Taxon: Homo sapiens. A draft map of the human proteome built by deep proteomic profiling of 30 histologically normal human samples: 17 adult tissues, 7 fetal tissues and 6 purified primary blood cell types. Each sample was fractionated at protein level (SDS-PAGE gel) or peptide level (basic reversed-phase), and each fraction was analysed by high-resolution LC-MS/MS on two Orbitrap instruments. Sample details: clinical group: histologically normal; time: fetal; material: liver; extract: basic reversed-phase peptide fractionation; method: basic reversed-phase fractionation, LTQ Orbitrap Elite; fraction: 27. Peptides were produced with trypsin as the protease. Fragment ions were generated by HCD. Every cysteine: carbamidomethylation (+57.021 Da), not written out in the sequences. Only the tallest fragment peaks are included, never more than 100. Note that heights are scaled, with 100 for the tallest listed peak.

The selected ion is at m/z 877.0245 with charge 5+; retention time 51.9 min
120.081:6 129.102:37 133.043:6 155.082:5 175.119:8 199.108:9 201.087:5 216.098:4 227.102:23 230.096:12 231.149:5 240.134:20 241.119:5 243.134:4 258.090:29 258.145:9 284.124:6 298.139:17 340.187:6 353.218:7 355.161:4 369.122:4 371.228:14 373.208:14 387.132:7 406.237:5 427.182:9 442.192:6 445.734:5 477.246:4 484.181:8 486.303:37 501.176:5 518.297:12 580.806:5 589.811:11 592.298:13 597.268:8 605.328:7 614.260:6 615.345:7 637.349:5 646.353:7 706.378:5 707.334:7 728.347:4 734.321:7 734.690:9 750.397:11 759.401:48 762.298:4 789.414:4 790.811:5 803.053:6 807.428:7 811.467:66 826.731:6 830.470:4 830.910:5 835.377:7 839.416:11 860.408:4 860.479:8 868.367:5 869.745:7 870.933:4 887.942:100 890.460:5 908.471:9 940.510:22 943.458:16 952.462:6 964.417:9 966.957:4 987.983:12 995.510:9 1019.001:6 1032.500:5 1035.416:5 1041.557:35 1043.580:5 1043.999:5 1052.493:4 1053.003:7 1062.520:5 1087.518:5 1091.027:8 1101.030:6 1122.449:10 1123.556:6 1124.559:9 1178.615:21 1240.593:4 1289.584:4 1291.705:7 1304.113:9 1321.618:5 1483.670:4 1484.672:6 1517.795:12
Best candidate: KELFSTTTSQCAEKKPEASGPEAEPCPELHTEPVEPLTR (confidence 99%)
PTMs: only the fixed ones
Elemental formula: C187H298N50O67S2
Calculated monoisotopic mass: 4380.0890 Da
Precursor mass error: -0.7 ppm
Protein's organism: Homo sapiens
Neutral mass: 4380.086 Da
Residues the ladder does not order: K1-E2, C11-E13, P16-A18, P21-E22, P27-E28, P33-V34, P36-T38
Annotation: Imm-F 120.08, Imm-C(cam) 133.04, int(GP) 155.08, y1 175.12, int(PE-CO) 199.11, int(AE) 201.09, int(SQ) 216.10, int(PE) 227.10, int(PC-CO) 230.10, b2-H2O 240.13, b2-NH3 241.12, int(EL) 243.13, int(PC) 258.09, b2 258.15, int(GPE) 284.12, int(PEA) 298.14, int(PEL) 340.19, b3-H2O 353.22, int(GPEA) 355.16, int(EPC-H2O) 369.12, b3 371.23, int(EPC) 387.13, y7(2+) 406.24, int(PEAE) 427.18, int(PEASG) 442.19, b8-H2O(2+) 445.73, int(PELH) 477.25, y4 486.30, b4 518.30, y10-H2O(2+) 580.81, y10(2+) 589.81, y15(3+) 592.30, int(PCPEL) 597.27, b5 605.33, y5 615.35, y11-H2O(2+) 637.35, y11(2+) 646.35, b6 706.38, int(PELHTE) 707.33, y13-H2O(2+) 750.40, y13(2+) 759.40, b7-H2O 789.41, b22(3+) 803.05, b7 807.43, y7 811.47, b23(3+) 826.73, y14-NH3(2+) 830.91, y14(2+) 839.42, b24(3+) 869.75, y15(2+) 887.94, b8-H2O 890.46, b8 908.47, y8 940.51, y16-H2O(2+) 943.46, y16(2+) 952.46, y17(2+) 987.98, b9 995.51, b18(2+) 1019.00, y9 1041.56, y18-NH3(2+) 1044.00, b19(2+) 1062.52, b20(2+) 1091.03, y19(2+) 1101.03, b10 1123.56, b10 M+1 1124.56, y10 1178.62, y11 1291.71, b24(2+) 1304.11, y24(2+) 1321.62, b13 1483.67, b13 M+1 1484.67, y13 1517.80